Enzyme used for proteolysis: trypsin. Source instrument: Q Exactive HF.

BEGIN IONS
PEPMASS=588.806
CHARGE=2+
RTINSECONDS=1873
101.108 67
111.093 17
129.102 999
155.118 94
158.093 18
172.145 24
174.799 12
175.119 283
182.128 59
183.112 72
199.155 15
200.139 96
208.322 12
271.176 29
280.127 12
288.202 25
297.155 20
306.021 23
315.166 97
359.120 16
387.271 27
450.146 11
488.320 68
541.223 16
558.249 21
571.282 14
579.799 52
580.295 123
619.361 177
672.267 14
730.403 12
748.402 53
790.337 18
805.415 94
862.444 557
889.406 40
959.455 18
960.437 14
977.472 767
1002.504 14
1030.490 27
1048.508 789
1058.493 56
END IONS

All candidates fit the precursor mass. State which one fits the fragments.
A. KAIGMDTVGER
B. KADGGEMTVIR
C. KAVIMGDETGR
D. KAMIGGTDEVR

Candidate B. Count of matched b and y ions: 5 for A, 16 for B, 5 for C and 5 for D.

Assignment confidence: 99%
What each peak is:
101.108 → a1
158.093 → y1-NH3
172.145 → a2
175.119 → y1
182.128 → b2-H2O
183.112 → b2-NH3
200.139 → b2
271.176 → y2-NH3
288.202 → y2
297.155 → b3-H2O
315.166 → b3
359.120 → int. DGGE
387.271 → y3
488.320 → y4
541.223 → b6-NH3
558.249 → b6
579.799 → precursor-H2O²⁺
580.295 → precursor-NH3²⁺
619.361 → y5
672.267 → b7-NH3
748.402 → y6
790.337 → b8
805.415 → y7
862.444 → y8
889.406 → b9
959.455 → y9-H2O
960.437 → y9-NH3
977.472 → y9
1002.504 → b10
1030.490 → y10-H2O
1048.508 → y10